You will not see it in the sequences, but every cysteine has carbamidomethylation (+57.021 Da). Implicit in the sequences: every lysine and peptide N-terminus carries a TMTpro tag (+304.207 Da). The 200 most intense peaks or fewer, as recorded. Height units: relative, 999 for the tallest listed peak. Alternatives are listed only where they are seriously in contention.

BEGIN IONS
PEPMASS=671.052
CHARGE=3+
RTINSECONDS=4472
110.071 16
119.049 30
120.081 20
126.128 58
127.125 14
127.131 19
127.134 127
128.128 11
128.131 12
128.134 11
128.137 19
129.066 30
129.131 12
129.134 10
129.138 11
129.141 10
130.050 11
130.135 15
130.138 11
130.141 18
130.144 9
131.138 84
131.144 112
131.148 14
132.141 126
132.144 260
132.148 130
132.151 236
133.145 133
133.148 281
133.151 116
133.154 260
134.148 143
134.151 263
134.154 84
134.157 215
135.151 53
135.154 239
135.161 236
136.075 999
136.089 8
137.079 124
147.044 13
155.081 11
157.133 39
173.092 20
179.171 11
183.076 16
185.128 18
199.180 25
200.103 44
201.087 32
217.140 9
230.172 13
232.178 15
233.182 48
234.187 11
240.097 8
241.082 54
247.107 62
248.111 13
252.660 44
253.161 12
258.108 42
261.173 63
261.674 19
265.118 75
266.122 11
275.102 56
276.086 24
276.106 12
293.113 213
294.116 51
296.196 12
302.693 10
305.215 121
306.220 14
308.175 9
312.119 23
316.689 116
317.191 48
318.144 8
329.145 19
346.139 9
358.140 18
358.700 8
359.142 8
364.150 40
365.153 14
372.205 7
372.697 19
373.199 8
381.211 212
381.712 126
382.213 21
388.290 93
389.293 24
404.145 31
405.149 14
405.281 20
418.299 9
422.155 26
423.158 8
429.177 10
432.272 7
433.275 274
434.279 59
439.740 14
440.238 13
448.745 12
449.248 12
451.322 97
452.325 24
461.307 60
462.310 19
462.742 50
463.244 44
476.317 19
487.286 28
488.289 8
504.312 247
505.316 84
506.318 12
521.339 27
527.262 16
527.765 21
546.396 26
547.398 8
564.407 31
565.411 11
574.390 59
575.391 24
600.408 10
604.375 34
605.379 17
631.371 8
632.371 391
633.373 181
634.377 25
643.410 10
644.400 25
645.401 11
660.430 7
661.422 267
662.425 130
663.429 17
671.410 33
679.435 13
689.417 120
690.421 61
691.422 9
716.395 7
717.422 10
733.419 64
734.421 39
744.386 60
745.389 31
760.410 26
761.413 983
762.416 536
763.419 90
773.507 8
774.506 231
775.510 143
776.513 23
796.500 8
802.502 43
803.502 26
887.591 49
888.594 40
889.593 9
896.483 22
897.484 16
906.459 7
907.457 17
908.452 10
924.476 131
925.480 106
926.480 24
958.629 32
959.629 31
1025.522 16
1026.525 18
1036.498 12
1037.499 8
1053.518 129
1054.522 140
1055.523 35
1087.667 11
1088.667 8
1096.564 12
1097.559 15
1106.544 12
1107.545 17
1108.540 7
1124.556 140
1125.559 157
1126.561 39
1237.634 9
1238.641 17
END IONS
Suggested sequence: QAQEYEALLN[Ammonia-loss]IK
Conf.: 75%
Not ruled out: another sequence or form, probability 25%
What each peak is: 126.128 (reporter ion); 127.125 (reporter ion); 127.131 (reporter ion); 127.134 (reporter ion); 128.128 (reporter ion); 128.131 (reporter ion); 128.134 (reporter ion); 128.137 (reporter ion); 129.131 (reporter ion); 129.134 (reporter ion); 129.138 (reporter ion); 129.141 (reporter ion); 130.135 (reporter ion); 130.138 (reporter ion); 130.141 (reporter ion); 130.144 (reporter ion); 131.138 (reporter ion); 131.144 (reporter ion); 131.148 (reporter ion); 132.141 (reporter ion); 132.144 (reporter ion); 132.148 (reporter ion); 132.151 (reporter ion); 133.145 (reporter ion); 133.148 (reporter ion); 133.151 (reporter ion); 133.154 (reporter ion); 134.148 (reporter ion); 134.151 (reporter ion); 134.154 (reporter ion); 134.157 (reporter ion); 135.151 (reporter ion); 135.154 (reporter ion); 135.161 (reporter ion); 136.075 (Imm-Y); 137.079 (Imm-Y iso1); 157.133 (AL-CO internal); 173.092 (EA-CO internal); 183.076 (EA-H2O internal); 185.128 (AL internal); 200.103 (AQ internal); 201.087 (EA internal); 240.097 (QE-H2O internal); 258.108 (QE internal); 265.118 (EY-CO internal); 266.122 (EY-CO internal iso1); 275.102 (EY-H2O internal); 276.106 (EY-H2O internal iso1); 293.113 (EY internal); 294.116 (EY internal iso1); 305.215 (tag ion); 306.220 (tag ion iso1); 329.145 (AQE internal); 346.139 (YEA-H2O internal); 364.150 (YEA internal); 365.153 (YEA internal iso1); 404.145 (EYE-H2O internal); 405.149 (EYE-H2O internal iso1); 405.281 (a1); 422.155 (EYE internal); 423.158 (EYE internal iso1); 433.275 (b1); 434.279 (b1 iso1); 451.322 (y1); 452.325 (y1 iso1); 476.317 (a2); 487.286 (b2-NH3); 488.289 (b2-NH3 iso1); 504.312 (b2); 505.316 (b2 iso1); 506.318 (b2 iso2); 546.396 (y2-H2O); 547.398 (y2-H2O iso1); 564.407 (y2); 565.411 (y2 iso1); 604.375 (a3); 605.379 (a3 iso1); 632.371 (b3); 633.373 (b3 iso1); 634.377 (b3 iso2); 643.410 (y3-H2O); 644.400 (y3-NH3); 645.401 (y3-NH3 iso1); 661.422 (y3); 662.425 (y3 iso1); 663.429 (y3 iso2); 733.419 (a4); 734.421 (a4 iso1); 744.386 (b4-NH3); 745.389 (b4-NH3 iso1); 761.413 (b4); 762.416 (b4 iso1); 763.419 (b4 iso2); 774.506 (y4); 775.510 (y4 iso1); 776.513 (y4 iso2); 887.591 (y5); 888.594 (y5 iso1); 889.593 (y5 iso2); 896.483 (a5); 897.484 (a5 iso1); 906.459 (b5-H2O); 907.457 (b5-NH3); 908.452 (b5-NH3 iso1); 924.476 (b5); 925.480 (b5 iso1); 926.480 (b5 iso2); 958.629 (y6); 959.629 (y6 iso1); 1025.522 (a6); 1026.525 (a6 iso1); 1036.498 (b6-NH3); 1037.499 (b6-NH3 iso1); 1053.518 (b6); 1054.522 (b6 iso1); 1055.523 (b6 iso2); 1087.667 (y7); 1088.667 (y7 iso1); 1096.564 (a7); 1097.559 (a7 iso1); 1106.544 (b7-H2O); 1124.556 (b7); 1125.559 (b7 iso1); 1126.561 (b7 iso2); 1237.634 (b8)

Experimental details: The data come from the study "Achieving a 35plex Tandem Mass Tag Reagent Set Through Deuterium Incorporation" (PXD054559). The sample originates from Homo sapiens. Experimental condition: material: cells. Digested with trypsin. Acquired with HCD fragmentation.